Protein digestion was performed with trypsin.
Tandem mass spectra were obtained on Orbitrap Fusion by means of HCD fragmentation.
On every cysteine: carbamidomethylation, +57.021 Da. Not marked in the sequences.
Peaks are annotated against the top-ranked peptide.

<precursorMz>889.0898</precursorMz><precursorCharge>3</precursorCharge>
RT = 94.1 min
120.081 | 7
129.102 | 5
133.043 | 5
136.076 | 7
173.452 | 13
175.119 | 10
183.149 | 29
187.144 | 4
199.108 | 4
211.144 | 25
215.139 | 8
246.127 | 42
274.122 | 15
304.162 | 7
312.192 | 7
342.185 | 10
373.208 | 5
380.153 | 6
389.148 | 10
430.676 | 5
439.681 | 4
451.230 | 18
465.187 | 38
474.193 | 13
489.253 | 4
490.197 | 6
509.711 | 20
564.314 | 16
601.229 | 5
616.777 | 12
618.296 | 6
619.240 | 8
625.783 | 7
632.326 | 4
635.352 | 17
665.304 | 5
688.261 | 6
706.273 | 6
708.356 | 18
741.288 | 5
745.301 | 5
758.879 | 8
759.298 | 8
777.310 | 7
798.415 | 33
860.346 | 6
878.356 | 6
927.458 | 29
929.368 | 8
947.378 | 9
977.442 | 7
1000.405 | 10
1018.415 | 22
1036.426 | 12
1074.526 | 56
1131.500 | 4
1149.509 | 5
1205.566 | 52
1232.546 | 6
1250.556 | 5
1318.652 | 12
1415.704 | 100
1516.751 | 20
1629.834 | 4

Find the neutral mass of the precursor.
Using (m/z − 1.00728) × 3, the mass is 2664.248 Da.

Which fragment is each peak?
y1 +R 175.119
y2 +E 304.162
y3 +F 451.230
y4 +L 564.314
y5 +A 635.352
y6 +Y 798.415
y7 +E 927.458
y8 +F 1074.526
y9 +M 1205.566
y10 +I 1318.652
y11 +P 1415.704
y11++ 708.356
y12 +T 1516.751
y12++ 758.879
y13 +I 1629.834
b2 +CI 274.122
b3 +D 389.148
b4 +T 490.197
b5 +E 619.240
b6 +S 706.273
b7 +A 777.310
b8 +T 878.356
b10 +SA 1036.426
b11 +I 1149.509
b12 +T 1250.556
b5-H2O 601.229
b6-H2O 688.261
b7-H2O 759.298
b8-H2O 860.346
b9-H2O 947.378
b10-H2O 1018.415
b11-H2O 1131.500
b12-H2O 1232.546
a1 133.043
a2 246.127
int PI-CO 183.149
int IT-CO 187.144
int TP 199.108
int PI 211.144
int IT 215.139
int ITP 312.192
int PIM 342.185
int TSAI 373.208
int PIMF 489.253
int PIMFE 618.296
Imm-F 120.081
Imm-Y 136.076

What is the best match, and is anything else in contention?
CIDTESATSAITPIMFEYALFER
Estimated confidence: very high

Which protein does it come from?
Phosphate acetyltransferase (pta, A0AA86DY27, Sulfurospirillum multivorans), residues 360 to 382.